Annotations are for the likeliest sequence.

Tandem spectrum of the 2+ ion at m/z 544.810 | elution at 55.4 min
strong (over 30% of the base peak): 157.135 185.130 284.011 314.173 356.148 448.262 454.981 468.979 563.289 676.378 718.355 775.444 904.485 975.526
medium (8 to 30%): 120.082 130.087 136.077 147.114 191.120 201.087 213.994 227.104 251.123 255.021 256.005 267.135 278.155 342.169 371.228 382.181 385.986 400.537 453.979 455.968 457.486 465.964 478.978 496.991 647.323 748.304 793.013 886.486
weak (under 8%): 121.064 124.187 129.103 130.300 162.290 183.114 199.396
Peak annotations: 147.114 (y1+) | 278.155 (y2+) | 448.262 (y4+) | 563.289 (y5+) | 676.378 (y6+) | 775.444 (y7+) | 904.485 (y8+) | 975.526 (y9+) | 185.130 (b2+) | 314.173 (b3+) | 129.103 (y1-H2O+) | 130.087 (y1-NH3+) | 157.135 (a2+) | 201.087 (int. AE)
Peptide call: IAEVLN[+0.9840]GLMK - 99%
PTMs: deamidation on N6
Formula: C48H85N11O15S
Monoisotopic mass: 1087.5947 Da
Organism: Homo sapiens
Measured neutral mass: 1087.605 Da
Residues the ladder does not order: G7-L8

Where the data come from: The biological source of the sample is Homo sapiens. Enzyme used for proteolysis: trypsin. Fragmented by HCD.